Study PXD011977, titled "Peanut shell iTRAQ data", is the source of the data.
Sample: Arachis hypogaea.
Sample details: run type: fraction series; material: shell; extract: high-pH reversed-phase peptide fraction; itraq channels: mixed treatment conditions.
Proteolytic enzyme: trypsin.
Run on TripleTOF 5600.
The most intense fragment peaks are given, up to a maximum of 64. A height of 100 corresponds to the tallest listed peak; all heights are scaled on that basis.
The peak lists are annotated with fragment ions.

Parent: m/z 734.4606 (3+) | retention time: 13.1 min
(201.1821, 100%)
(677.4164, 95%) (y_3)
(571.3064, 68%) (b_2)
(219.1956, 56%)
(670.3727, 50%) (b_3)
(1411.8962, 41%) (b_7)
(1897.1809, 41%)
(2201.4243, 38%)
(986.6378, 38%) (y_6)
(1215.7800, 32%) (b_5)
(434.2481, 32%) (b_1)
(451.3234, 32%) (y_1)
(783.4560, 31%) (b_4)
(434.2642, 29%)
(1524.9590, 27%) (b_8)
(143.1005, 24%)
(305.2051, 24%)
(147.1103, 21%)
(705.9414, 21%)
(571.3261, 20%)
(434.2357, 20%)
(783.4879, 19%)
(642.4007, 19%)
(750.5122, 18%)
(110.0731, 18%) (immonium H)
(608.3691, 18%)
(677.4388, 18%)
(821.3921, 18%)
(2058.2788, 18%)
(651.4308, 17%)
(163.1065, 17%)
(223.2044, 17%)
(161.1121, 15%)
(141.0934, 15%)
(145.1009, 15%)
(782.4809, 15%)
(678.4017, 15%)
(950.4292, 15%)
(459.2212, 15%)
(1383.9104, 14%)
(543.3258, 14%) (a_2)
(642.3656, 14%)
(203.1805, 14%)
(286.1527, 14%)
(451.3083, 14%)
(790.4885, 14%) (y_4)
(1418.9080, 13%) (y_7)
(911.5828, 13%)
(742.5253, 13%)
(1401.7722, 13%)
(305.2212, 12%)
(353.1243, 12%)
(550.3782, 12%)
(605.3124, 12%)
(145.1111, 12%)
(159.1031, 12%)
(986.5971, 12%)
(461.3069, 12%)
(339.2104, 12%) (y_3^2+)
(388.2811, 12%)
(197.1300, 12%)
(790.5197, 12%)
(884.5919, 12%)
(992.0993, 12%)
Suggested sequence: (itraq8)-EHVIK(itraq8)PVIPEK(itraq8)
Match probability: 0.99
Modified residues: an iTRAQ 8-plex tag on the N-terminus, an iTRAQ 8-plex tag on K5 and an iTRAQ 8-plex tag on K11
Chemical formula: C81[13C]21H173N24[15N]3O25
Calculated monoisotopic mass: 2200.3712 Da
Precursor mass error: -5.1 ppm
Share of listed intensity explained: 35%
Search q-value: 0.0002
Protein: S-adenosylmethionine synthase (Ahy_B06g080772, A0A444YIX8)
Location: 214-224
Taxon: Arachis hypogaea
Observed mass: 2200.360 Da
Order taken from the database: P6-V7, P9-E10
Looks chimeric with: (itraq8)-GENESEEEGAIVTVK(itraq8), 3+, precursor 733.72. Ions: y_2 550.38, b_3 605.31, y_3 651.43, b_5 821.39, b_6 950.43